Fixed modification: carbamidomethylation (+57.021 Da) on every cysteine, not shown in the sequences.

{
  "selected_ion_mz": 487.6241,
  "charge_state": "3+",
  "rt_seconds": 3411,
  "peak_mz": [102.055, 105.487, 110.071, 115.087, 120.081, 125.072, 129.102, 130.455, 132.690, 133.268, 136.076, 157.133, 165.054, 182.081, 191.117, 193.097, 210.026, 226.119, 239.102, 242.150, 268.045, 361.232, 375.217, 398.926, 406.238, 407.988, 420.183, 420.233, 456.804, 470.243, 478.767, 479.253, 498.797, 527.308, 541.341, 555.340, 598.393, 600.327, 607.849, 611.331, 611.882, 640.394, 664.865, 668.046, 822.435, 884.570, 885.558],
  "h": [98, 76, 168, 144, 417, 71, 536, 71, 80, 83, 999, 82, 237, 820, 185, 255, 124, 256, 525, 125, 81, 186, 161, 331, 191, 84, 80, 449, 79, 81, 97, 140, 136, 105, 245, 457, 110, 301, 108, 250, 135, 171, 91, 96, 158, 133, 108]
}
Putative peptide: PQSKSRKIAILGY - good
Mods: none
Formula: C66H113N19O18
Matched intensity: 35%
Protein: GTP-binding protein Rheb (RHEB, Q15382)
Species: Homo sapiens
Neutral mass: 1459.850 Da
Annotation:
m/z 182.081: y(1)
m/z 239.102: y(2)
m/z 226.119: b(2)
m/z 498.797: b(9) 2+
m/z 555.340: b(10) 2+
m/z 611.882: b(11) 2+
m/z 640.394: b(12) 2+
m/z 136.076: Imm-Y

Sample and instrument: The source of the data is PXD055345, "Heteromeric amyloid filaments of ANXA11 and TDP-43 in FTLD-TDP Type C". Species of origin: Homo sapiens. Sample conditions: material: prefrontal cortex, sarkosyl-insoluble filament extract; clinical group: FTLD-TDP type C; extract: sarkosyl-insoluble, chymotrypsin digest; fraction: 5. Proteolytic enzyme: chymotrypsin. Fragmentation was carried out by HCD, with Q Exactive Plus as the instrument.